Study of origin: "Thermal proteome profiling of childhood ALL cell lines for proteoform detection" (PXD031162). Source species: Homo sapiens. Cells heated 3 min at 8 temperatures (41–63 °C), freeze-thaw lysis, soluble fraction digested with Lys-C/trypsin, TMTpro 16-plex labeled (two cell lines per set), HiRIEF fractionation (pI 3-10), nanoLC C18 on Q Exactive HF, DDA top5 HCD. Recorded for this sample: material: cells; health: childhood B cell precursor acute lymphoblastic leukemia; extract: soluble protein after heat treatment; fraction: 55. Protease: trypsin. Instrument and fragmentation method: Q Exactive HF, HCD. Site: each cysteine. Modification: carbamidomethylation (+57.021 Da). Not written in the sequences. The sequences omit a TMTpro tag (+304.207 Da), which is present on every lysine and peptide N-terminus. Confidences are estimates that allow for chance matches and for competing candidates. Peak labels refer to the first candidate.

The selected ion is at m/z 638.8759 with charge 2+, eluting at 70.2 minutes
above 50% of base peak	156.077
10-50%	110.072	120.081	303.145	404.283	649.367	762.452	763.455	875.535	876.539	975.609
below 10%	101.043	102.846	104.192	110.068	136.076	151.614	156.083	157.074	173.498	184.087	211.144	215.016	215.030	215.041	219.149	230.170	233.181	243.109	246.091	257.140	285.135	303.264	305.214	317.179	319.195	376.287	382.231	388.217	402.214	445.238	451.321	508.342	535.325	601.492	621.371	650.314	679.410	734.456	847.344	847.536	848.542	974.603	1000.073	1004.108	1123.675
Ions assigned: 156.077 y1 | 303.145 y2 | 402.214 y3 | 404.283 b1 | 535.325 b2 | 649.367 b3 | 762.452 b4 | 875.535 b5 | 974.603 b6 | 285.135 y2-H2O | 376.287 a1 | 621.371 a3 | 734.456 a4 | 847.536 a5 | 246.091 int MN | 110.072 H immonium | 120.081 F immonium | 305.214 intact tag
Peptide call: VMNLIVFH (confident, 99%)
Bond coverage: 7 of 7 | From protein: Nck-associated protein 1-like (NCKAP1L, P55160) | Residues: 514-521 | Organism: Homo sapiens | Precursor neutral mass: 1275.737 Da | Specificity: one end was not made by the enzyme | Order not shown by the fragments: none